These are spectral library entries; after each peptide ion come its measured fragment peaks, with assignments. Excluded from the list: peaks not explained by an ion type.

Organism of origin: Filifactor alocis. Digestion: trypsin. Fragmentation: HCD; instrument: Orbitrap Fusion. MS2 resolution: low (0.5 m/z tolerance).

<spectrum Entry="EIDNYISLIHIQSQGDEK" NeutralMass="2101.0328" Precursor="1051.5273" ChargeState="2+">
<mz_array>1042.59 1041.36 1354.49 904.32 873.08 1154.27 635.39 818.34 1250.56 1355.44 678.01 1155.28 930.31 791.37</mz_array>
<intensity_array>100.0 70.9 60.6 45.0 44.7 41.1 39.1 31.8 29.6 29.5 29.3 29.0 28.7 27.6</intensity_array>
<label>"p-18^2" "y9" "y12" "y8" "y15^2" "y10" "b5" "b7-17" "y11-17" "y12 13C" "y12^2" "y10 13C" "b8-18 or y16^2" "y7"</label>
</spectrum>
Probability correct: 95%

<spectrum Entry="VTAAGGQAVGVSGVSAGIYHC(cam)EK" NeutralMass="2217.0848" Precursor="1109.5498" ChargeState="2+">
<mz_array>1463.51 1464.57 1307.37 1064.32 1308.44 656.29 736.25 906.35 1562.66 1100.69 1563.69 573.15 585.30 974.01 1220.47 1406.50 638.29 1633.62 1009.54 1221.44 755.31 1634.64 557.30 436.13 812.26 881.68 977.30 254.13 794.33 907.31 555.16 1163.44 657.30 849.37 343.13</mz_array>
<intensity_array>100.0 71.6 50.8 48.9 47.1 42.7 35.1 32.5 31.4 29.3 29.0 27.9 25.8 25.5 25.4 23.1 22.8 22.3 21.7 21.3 21.3 20.5 19.0 18.8 18.4 17.1 16.8 15.2 13.0 12.7 12.0 11.8 11.7 11.3 10.8</intensity_array>
<label>"y14" "y14 13C" "y12" "y9" "y12 13C" "b8" "y5" "y7" "y15" "p-18^2" "y15 13C" "y4" "b7" "y20^2" "y11" "y13" "b8-18" "y16" "y21^2" "y11 13C" "b9" "y16 13C" "a7" "y3" "b10" "y17^2" "y8" "b3-18" "b10-18" "y7 13C" "y4-18" "y10" "b8 13C" "y6" "b4"</label>
</spectrum>
Probability correct: 99%

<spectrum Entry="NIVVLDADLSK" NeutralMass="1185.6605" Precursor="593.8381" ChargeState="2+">
<mz_array>200.08 959.45 228.09 860.38 960.35 761.32 861.42 327.18 648.30 533.31 762.34 347.24 462.27 426.23 941.41 708.38 744.40</mz_array>
<intensity_array>100.0 62.7 48.3 42.1 27.8 26.0 20.1 19.2 12.1 10.1 8.9 8.2 6.5 6.1 3.6 3.4 3.0</intensity_array>
<label>"a2" "y9" "b2" "y8" "y9 13C" "y7" "y8 13C" "b3" "y6" "y5" "y7 13C" "y3" "y4" "b4" "y9-18" "b7-17" "y7-17"</label>
</spectrum>
Probability correct: 99%

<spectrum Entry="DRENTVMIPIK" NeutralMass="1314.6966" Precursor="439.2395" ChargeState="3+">
<mz_array>357.20 616.27 601.37 147.05 598.19 515.15 588.25 470.28 602.43 308.46 617.23 299.59 599.16 260.15 700.50 715.35 272.15 516.19 235.64 828.33</mz_array>
<intensity_array>100.0 57.5 35.6 23.6 21.3 20.5 20.1 15.7 15.1 11.6 11.1 8.6 8.2 7.0 5.7 5.1 4.9 4.6 3.9 3.2</intensity_array>
<label>"y3" "b5" "y5" "y1" "b5-18" "b4" "a5" "y4" "y5 13C" "b5^2" "b5 13C" "b5-18^2" "b5-18 13C" "y2" "y6" "b6" "b2" "b4 13C" "y4^2" "b7-18"</label>
</spectrum>
Probability correct: 99%